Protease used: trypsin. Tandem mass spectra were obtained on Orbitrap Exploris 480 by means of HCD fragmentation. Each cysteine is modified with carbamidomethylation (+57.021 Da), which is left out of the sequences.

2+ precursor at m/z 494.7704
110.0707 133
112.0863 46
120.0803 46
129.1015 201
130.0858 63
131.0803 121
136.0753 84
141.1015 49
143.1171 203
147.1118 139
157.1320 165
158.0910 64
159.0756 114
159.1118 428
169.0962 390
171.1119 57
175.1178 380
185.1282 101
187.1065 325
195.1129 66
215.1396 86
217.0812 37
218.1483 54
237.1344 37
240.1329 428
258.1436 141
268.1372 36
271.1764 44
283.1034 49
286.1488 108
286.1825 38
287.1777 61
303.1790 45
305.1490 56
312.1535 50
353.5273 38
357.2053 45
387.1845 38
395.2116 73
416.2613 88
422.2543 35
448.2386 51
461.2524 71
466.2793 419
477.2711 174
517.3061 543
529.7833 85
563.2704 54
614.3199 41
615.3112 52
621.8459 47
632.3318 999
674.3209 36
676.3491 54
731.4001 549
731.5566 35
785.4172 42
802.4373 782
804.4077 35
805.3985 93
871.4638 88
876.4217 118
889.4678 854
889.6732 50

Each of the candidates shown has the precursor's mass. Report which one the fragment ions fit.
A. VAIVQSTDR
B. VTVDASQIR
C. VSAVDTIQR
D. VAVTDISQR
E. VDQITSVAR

C - VSAVDTIQR.

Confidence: near certain
Labelled peaks: 112.0863 -> imm. R-NH3, 131.0803 -> internal-SA-CO, 143.1171 -> internal-AV-CO, 158.0910 -> y1-NH3, 159.0756 -> internal-SA, 159.1118 -> a2, 169.0962 -> b2-H2O, 171.1119 -> internal-AV, 175.1178 -> y1, 187.1065 -> b2, 215.1396 -> internal-TI, 217.0812 -> internal-DT, 240.1329 -> b3-H2O, 258.1436 -> b3, 286.1488 -> y2-NH3, 303.1790 -> y2, 387.1845 -> internal-AVDT, 416.2613 -> y3, 517.3061 -> y4, 614.3199 -> y5-H2O, 615.3112 -> y5-NH3, 632.3318 -> y5, 731.4001 -> y6, 785.4172 -> y7-NH3, 802.4373 -> y7, 871.4638 -> y8-H2O, 889.4678 -> y8